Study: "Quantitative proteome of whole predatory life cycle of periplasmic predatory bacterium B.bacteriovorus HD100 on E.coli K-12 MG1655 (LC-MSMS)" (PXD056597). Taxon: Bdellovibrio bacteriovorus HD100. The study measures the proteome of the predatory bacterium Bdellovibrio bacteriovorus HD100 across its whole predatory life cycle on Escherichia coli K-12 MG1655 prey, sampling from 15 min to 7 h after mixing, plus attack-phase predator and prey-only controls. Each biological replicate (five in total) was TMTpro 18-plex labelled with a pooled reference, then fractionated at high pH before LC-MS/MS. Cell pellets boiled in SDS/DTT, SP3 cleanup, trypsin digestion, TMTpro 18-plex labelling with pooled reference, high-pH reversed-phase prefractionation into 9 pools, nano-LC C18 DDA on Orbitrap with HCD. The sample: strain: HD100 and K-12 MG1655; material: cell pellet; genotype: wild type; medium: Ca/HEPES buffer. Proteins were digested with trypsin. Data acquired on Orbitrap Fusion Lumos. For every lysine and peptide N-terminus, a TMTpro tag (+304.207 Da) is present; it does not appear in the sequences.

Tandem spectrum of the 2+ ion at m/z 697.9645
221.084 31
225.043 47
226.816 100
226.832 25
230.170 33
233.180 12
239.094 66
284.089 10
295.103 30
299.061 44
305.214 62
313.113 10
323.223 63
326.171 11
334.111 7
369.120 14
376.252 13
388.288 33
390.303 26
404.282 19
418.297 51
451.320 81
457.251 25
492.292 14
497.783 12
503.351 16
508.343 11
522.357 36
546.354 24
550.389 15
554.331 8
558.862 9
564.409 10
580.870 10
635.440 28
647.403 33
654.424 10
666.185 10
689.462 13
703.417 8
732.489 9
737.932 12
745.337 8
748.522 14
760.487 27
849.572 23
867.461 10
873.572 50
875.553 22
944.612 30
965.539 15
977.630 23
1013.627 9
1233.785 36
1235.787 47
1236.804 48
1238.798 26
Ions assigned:
451.320: y1 +K
522.357: y2 +A
635.440: y3 +L
748.522: y4 +L
849.572: y5 +T
977.630: y6 +Q
418.297: b1 +L
546.354: b2 +Q
647.403: b3 +T
760.487: b4 +L
873.572: b5 +L
944.612: b6 +A
390.303: a1
732.489: a4
305.214: whole tag
Putative IDs:
- LQTLLAK [80%]
- IQTILAK [20%]